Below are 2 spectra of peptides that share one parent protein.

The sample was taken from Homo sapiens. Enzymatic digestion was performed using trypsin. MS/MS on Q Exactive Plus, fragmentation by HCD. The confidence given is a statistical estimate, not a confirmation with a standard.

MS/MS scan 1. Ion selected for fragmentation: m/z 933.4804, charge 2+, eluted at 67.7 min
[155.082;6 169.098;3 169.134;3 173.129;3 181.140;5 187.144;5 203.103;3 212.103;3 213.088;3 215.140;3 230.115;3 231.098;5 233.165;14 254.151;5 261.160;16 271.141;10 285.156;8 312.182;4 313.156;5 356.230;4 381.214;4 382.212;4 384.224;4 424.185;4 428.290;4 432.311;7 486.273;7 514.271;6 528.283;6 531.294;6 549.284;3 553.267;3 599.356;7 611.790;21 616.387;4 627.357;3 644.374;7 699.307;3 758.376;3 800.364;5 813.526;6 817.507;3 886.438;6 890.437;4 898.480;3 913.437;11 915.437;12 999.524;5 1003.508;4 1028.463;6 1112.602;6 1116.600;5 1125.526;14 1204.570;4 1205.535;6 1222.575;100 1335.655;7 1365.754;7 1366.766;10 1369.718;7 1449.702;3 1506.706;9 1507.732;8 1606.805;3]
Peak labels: 181.140 y1+, 187.144 internal IT-CO, 203.103 internal TE-CO, 213.088 internal PD, 215.140 internal IT, 231.098 internal TE, 233.165 a2+, 261.160 b2+, 271.141 internal VGN, 285.156 internal GNL, 312.182 y2+, 382.212 internal GNLP, 384.224 internal VGNL, 514.271 b5-NH3+, 531.294 b5+, 611.790 y10++, 616.387 a6+, 627.357 b6-NH3+, 644.374 b6+, 699.307 y5+, 800.364 y6+, 913.437 y7+, 1028.463 y8+, 1125.526 y9+, 1204.570 y10-H2O+, 1205.535 y10-NH3+, 1222.575 y10+, 1335.655 y11+, 1449.702 y12+, 1506.706 y13+
Interpretation: LFVGNLPPDITEEEMR[+6.0201] 0.99

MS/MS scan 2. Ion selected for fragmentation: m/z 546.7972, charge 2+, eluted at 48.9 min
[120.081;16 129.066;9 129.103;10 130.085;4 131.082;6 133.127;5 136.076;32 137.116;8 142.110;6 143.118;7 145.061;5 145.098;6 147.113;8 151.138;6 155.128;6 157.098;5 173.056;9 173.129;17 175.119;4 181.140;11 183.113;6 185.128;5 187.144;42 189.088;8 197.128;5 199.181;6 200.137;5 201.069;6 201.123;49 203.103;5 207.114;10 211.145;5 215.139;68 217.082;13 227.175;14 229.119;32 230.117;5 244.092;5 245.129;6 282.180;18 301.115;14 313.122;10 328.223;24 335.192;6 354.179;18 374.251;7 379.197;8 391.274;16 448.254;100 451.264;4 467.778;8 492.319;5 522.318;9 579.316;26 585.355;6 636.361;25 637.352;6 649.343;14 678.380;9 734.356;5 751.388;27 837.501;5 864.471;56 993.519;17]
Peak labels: 181.140 y1+, 201.123 a2+, 229.119 b2+, 374.251 y3-NH3+, 391.274 y3+, 522.318 y4+, 636.361 y5+, 734.356 y6-NH3+, 751.388 y6+, 864.471 y7+, 993.519 y8+
Interpretation: VELDNMPLR[+6.0201] 0.99

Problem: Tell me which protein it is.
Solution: Non-POU domain-containing octamer-binding protein (NONO, Q15233).

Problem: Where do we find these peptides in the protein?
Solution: LFVGNLPPDITEEEMR (76-91), VELDNMPLR (127-135).

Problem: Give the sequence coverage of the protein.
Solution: A total of 25 of 471 residues (5%).